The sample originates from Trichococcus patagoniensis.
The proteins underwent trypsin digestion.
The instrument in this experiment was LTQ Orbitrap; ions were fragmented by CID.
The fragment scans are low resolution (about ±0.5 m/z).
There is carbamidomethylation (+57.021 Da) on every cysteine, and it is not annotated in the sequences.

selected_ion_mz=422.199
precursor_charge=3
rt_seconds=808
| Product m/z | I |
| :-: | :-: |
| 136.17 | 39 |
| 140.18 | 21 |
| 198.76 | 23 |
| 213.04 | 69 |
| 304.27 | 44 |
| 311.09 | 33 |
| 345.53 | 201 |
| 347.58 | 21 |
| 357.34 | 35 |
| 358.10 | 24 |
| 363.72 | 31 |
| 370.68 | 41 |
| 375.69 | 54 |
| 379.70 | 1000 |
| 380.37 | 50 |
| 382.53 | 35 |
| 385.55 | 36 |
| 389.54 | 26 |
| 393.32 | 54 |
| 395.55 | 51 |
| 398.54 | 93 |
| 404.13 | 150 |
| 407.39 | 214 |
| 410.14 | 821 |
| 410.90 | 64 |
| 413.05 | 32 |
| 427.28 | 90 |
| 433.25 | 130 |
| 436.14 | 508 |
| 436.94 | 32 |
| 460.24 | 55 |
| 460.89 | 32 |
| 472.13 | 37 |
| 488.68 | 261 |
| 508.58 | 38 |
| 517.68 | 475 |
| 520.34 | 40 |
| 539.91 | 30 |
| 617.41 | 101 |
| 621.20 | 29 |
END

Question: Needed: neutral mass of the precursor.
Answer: The expression (m/z − 1.00728) × 3 evaluates to 1263.575 Da.

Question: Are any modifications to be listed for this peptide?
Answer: No.

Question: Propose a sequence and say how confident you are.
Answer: ETYLHTSEER [0.99]

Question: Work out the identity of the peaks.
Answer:
  379.70 y6 2+
  436.14 y7 2+
  517.68 y8 2+
  345.53 y8 3+
  433.25 y3
  427.28 y7-H2O 2+
  304.27 y2
  520.34 y4
  136.17 immonium Y

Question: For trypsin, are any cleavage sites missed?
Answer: The peptide contains none.

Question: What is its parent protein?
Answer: PepS aminopeptidase (C8U37_11095, A0A2T5IK37), residues 69 to 78.

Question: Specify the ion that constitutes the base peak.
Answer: m/z 379.70 is labelled y6 2+, which refers to the last 6 residues (HTSEER), charge 2+.